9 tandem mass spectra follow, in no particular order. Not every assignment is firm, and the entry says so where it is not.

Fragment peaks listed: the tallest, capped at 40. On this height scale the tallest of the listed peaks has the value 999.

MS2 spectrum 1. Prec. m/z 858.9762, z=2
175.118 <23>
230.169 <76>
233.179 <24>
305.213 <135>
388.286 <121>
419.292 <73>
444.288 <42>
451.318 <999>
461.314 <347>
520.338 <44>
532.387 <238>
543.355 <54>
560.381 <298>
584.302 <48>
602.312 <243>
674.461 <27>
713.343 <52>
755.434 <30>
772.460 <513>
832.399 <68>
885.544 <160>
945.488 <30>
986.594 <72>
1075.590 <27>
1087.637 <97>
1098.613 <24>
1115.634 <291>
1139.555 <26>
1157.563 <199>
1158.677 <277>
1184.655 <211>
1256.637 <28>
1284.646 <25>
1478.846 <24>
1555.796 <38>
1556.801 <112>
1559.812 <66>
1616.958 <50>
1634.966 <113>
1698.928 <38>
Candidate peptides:
- [+304.2071]-RVPDITEC[+47.9847]K[+304.2071]	40%
- something unlisted	60%
Identified fragments:
y1: 451.318
b4: 772.460
b1: 461.314
b2: 560.381
b7: 1115.634
y2: 602.312
a2: 532.387
y7: 1157.563
b5: 885.544
cleaved tag: 305.213
a7: 1087.637
b6: 986.594
y4: 832.399
b2-NH3: 543.355
y3-H2O: 713.343
y2-H2O: 584.302
b4-NH3: 755.434
y5: 945.488
y8: 1256.637
y7-H2O: 1139.555
b7-NH3: 1098.613

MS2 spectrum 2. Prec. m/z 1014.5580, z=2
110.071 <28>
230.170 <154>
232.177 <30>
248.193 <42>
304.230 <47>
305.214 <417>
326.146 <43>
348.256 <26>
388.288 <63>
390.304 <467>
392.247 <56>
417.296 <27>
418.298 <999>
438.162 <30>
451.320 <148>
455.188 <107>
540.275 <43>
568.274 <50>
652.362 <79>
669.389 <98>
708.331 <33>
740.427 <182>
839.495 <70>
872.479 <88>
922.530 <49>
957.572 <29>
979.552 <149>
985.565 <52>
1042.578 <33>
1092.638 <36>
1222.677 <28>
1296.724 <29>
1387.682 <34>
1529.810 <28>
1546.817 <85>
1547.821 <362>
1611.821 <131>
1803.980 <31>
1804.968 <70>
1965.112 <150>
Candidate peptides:
- (tmtpro)-LPGGNEIGM(ox)VAW(diox)K(tmtpro)	90%
Identified fragments:
b1: 418.298
a1: 390.304
cleaved tag: 305.214
y3: 740.427
y6-CH4SO: 979.552
y1: 451.320
int(PGGNE): 455.188
y2: 669.389
b6: 872.479
y12-CH4SO: 1546.817
y2-NH3: 652.362
y4: 839.495
b7: 985.565
int(PGGNEI): 568.274
y5-CH4SO: 922.530
int(PGGN): 326.146
y7-CH4SO: 1092.638
b8: 1042.578
a7: 957.572

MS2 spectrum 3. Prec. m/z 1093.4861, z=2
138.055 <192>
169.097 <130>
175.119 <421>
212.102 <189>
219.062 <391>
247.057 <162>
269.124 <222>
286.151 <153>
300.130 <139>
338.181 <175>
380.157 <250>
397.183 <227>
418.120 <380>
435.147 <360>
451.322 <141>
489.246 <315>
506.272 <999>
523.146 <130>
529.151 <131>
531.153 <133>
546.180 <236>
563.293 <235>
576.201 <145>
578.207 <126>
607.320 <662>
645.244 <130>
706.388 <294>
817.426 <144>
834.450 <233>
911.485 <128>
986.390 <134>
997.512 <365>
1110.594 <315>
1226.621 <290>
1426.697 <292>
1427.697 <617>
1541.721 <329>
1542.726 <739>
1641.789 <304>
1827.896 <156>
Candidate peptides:
- C[+45.9877]PNGQVDSNDIYQVTPAYR	90%
Identified fragments:
y4: 506.272
y5: 607.320
y1: 175.119
a2: 219.062
b4: 418.120
y8: 997.512
y13: 1541.721
y4-NH3: 489.246
y9: 1110.594
y6: 706.388
y12: 1426.697
b5: 546.180
y7: 834.450
int(PNGQ): 397.183
int(PNG): 269.124
int(PN): 212.102
y2: 338.181
b2: 247.057
y7-NH3: 817.426
int(NGQ): 300.130
b5-NH3: 529.151
b6: 645.244
int(PA): 169.097

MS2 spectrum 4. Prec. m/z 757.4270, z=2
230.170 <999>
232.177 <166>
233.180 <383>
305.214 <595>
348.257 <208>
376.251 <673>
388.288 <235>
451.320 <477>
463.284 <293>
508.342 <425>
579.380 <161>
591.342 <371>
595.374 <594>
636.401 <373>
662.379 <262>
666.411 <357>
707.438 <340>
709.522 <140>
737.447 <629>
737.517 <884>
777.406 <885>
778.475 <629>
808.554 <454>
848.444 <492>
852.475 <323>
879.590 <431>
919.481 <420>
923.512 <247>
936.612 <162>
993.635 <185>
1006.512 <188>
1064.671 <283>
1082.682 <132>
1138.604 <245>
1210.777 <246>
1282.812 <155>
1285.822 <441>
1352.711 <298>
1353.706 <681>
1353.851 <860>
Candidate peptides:
- (tmtpro)-ASQADAASGK(tmtpro)	99%
Identified fragments:
b5: 777.406
b1: 376.251
y5: 737.447
cleaved tag: 305.214
y3: 595.374
b6: 848.444
y1: 451.320
y2: 508.342
b7: 919.481
b3: 591.342
y4: 666.411
y6: 852.475
b2: 463.284
b4: 662.379
y7: 923.512
y9: 1138.604
a1: 348.257
b8: 1006.512

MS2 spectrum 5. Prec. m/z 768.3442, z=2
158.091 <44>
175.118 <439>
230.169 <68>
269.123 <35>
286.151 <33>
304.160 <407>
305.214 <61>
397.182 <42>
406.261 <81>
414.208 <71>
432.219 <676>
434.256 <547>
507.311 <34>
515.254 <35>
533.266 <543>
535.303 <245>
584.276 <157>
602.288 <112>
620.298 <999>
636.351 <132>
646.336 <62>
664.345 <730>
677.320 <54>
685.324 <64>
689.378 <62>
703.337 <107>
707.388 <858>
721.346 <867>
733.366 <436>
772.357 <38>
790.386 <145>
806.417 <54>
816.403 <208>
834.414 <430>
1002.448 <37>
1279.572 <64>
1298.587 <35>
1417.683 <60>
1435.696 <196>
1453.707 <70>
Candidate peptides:
- [+304.2071]-ETEC[+45.9877]TSTQER at M+2	90%
Identified fragments:
y5: 620.298
y6: 721.346
b3: 664.345
y3: 432.219
b1: 434.256
y4: 533.266
y1: 175.118
y2: 304.160
b2: 535.303
a3: 636.351
y5-H2O: 602.288
y6-H2O: 703.337
a1: 406.261
y3-H2O: 414.208
b3-H2O: 646.336
cleaved tag: 305.214
y1-NH3: 158.091
y4-H2O: 515.254
a2: 507.311
y2-H2O: 286.151

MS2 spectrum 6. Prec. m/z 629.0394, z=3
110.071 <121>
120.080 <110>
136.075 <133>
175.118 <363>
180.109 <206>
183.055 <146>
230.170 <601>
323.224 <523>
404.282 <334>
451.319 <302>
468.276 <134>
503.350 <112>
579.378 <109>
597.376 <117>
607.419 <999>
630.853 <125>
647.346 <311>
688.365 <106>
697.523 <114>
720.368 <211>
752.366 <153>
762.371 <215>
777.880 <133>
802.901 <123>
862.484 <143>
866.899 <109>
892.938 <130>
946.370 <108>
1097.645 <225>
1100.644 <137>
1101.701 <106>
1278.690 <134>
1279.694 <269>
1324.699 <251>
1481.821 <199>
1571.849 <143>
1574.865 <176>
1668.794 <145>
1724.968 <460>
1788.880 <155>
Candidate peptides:
- (tmtpro)-VVW(kyn)VEEIDK(tmtpro)R	30%
- something unlisted	70%
Identified fragments:
y2: 607.419
y1: 175.118
b1: 404.282
y9: 1481.821
b8: 1278.690
b2: 503.350

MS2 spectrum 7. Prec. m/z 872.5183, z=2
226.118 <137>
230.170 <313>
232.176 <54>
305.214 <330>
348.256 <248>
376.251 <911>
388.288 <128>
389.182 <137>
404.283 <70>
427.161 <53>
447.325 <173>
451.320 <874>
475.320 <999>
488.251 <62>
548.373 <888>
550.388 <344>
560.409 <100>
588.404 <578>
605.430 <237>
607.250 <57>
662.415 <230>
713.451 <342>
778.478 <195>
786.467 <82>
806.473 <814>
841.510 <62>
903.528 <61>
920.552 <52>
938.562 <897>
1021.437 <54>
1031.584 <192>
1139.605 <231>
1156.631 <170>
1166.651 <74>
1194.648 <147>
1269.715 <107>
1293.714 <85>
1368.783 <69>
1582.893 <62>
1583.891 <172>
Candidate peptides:
- (tmtpro)-AVIW(diox)PQYVK(tmtpro)	90%
Identified fragments:
b2: 475.320
b1: 376.251
y5: 938.562
y1: 451.320
b4: 806.473
b3: 588.404
y2: 550.388
y3: 713.451
cleaved tag: 305.214
a1: 348.256
y6-NH3: 1139.605
a4: 778.478
b6: 1031.584
a2: 447.325
y6: 1156.631
b7: 1194.648
int(PQ): 226.118
int(PQY): 389.182
y7: 1269.715
a3: 560.409
b8: 1293.714
a7: 1166.651
y8: 1368.783
int(PQYV): 488.251
y4: 841.510
b5: 903.528
int(W(diox)PQY): 607.250

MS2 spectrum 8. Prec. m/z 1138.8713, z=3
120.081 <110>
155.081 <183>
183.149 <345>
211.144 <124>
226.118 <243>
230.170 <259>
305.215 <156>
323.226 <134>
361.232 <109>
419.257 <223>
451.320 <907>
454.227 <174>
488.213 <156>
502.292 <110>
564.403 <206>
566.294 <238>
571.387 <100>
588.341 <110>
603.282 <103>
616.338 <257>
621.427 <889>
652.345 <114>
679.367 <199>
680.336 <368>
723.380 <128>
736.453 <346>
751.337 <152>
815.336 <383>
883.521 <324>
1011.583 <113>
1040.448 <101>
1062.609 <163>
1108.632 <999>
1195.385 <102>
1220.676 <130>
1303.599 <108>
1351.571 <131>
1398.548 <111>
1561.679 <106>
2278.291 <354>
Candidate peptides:
- [+304.2071]-NM[+15.9949]NC[+45.9877]IEMGGNPLENSGFEPGAFDGLK[+304.2071] at M+3	60%
- [+304.2071]-NM[+15.9949]NC[+45.9877]IEMGGNPLEN[+0.9840]SGFEPGAFDGLK[+304.2071] at M+2	15%
- [+304.2071]-NM[+15.9949]NC[+45.9877]IEMGGN[+0.9840]PLENSGFEPGAFDGLK[+304.2071] at M+2	10%
Deamidation and a 13C precursor both add about 1 Da.
Identified fragments (first sequence):
y8: 1108.632
y1: 451.320
y3: 621.427
b3: 680.336
y4: 736.453
int(PL-CO): 183.149
y5: 883.521
b3-CH4SO: 616.338
int(PGA): 226.118
b2: 566.294
b1: 419.257
y2: 564.403
int(PG): 155.081
int(NPLE): 454.227
cleaved tag: 305.215
int(PGAFD): 488.213
int(PL): 211.144
a3: 652.345
y7: 1011.583
imm F: 120.081
b2-CH4SO: 502.292

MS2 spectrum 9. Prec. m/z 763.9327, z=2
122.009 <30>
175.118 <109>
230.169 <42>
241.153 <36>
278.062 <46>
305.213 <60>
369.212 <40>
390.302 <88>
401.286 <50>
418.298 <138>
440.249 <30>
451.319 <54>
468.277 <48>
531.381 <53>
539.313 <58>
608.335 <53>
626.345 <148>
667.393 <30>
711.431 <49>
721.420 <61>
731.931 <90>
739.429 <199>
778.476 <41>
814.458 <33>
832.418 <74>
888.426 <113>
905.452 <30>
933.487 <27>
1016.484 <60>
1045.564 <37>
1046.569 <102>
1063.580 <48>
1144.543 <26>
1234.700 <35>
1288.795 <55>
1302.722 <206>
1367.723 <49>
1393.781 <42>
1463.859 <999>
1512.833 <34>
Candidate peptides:
- (tmtpro)-ILM(ox)W(diox)TELIR	40%
- something unlisted	60%
Identified fragments:
b1: 418.298
y1: 175.118
p-CH4SO++: 731.931
a1: 390.302
y6-NH3: 832.418
cleaved tag: 305.213
b2: 531.381
y3: 401.286
y8-CH4SO: 1045.564

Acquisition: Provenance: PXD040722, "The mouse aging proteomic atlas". The biological source of the sample is Mus musculus. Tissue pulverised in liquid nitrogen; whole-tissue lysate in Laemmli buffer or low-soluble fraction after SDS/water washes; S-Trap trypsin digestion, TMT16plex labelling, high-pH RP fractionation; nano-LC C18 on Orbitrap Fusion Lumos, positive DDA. Protein cleavage by trypsin. Instrument: Orbitrap Fusion Lumos.